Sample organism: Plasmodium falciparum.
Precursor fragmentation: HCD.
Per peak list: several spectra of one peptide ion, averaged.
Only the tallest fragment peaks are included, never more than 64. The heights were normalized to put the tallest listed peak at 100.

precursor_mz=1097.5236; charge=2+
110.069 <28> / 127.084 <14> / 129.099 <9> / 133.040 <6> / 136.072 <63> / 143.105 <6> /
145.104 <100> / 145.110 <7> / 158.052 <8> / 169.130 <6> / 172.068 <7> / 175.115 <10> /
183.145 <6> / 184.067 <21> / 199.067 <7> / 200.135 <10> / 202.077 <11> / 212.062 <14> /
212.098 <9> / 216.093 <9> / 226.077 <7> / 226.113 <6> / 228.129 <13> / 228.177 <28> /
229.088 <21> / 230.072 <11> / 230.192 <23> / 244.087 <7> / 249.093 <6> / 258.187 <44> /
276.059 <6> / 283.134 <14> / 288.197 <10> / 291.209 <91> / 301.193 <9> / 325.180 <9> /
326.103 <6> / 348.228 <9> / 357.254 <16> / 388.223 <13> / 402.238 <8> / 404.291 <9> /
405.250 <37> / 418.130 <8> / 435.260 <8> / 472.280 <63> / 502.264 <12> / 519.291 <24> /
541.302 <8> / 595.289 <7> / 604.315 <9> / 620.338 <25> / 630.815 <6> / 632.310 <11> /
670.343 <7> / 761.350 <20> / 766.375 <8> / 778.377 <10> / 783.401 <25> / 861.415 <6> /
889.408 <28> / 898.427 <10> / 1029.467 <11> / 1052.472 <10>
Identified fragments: 291.209 y1; 405.250 y2; 519.291 y3; 620.338 y4; 783.401 y5; 898.427 y6; 1029.467 y7; 258.187 b1; 357.254 b2; 472.280 b3; 632.310 b4; 761.350 b5; 889.408 b6; 1052.472 b7; 388.223 y2-NH3; 502.264 y3-NH3; 766.375 y5-NH3; 230.192 a1; 604.315 a4; 861.415 a6; 216.093 internal TN; 229.088 internal NN; 276.059 internal DC(cam); 418.130 internal C(cam)EQ; 133.040 imm C(cam); 136.072 imm Y; 145.104 cleaved tag
Leading candidate: (itraq4)-IVDC(cam)EQYIMDYTNNK(itraq4) (secure)
Mods: an iTRAQ 4-plex tag on the N-terminus, carbamidomethylation on C4 and an iTRAQ 4-plex tag on K15 | Molecular formula: C89[13C]6H148N22[15N]2O31S2 | Calculated mass: 2193.0326 Da | Matched intensity: 65% | Bonds covered: 14 of 14